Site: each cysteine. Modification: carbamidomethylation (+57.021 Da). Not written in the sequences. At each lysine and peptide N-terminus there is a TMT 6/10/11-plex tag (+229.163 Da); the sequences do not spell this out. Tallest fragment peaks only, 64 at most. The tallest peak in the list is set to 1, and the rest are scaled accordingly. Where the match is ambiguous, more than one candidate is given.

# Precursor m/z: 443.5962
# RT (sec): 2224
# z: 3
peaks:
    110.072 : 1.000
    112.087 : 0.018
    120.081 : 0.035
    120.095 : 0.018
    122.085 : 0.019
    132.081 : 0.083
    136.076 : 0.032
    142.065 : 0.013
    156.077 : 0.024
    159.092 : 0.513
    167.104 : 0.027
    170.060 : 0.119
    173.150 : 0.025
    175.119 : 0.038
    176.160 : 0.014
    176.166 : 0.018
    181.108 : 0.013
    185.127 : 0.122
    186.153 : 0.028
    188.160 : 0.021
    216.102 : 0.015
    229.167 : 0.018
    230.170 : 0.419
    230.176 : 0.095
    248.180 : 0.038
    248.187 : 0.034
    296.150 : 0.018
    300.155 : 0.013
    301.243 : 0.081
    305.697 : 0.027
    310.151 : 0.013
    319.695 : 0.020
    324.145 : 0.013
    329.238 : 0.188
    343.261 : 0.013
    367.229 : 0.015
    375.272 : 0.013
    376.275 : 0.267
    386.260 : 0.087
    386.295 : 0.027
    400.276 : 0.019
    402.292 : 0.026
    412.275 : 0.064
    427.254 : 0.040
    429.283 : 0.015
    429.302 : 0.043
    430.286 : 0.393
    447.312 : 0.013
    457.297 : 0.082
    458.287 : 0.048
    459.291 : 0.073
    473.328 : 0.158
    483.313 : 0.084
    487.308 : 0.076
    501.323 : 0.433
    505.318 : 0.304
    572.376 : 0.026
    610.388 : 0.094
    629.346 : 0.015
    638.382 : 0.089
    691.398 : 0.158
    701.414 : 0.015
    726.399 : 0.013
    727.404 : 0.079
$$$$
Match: VTAHWEK
Estimated confidence: moderate
Could also be: LSAHWEK (very weak)
More than one sequence is compatible with the scan.
Neutral mass: 1327.767 Da
Peak labels under the best match: y1 at 376.275 | y2 at 505.318 | y3 at 691.398 | b1 at 329.238 | b2 at 430.286 | b3 at 501.323 | b4 at 638.382 | b4++ at 319.695 | y2-H2O at 487.308 | b2-H2O at 412.275 | b3-H2O at 483.313 | a1 at 301.243 | a2 at 402.292 | a3 at 473.328 | a4 at 610.388 | int(HW-CO) at 296.150 | int(TAH) at 310.151 | int(HW) at 324.145 | imm(H) at 110.072 | imm(W) at 159.092 | whole tag at 230.170

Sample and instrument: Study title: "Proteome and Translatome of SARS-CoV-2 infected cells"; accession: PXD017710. The sample comes from Homo sapiens. Proteolytic enzyme: trypsin. Mass spectrometer Q Exactive HF, fragmentation HCD.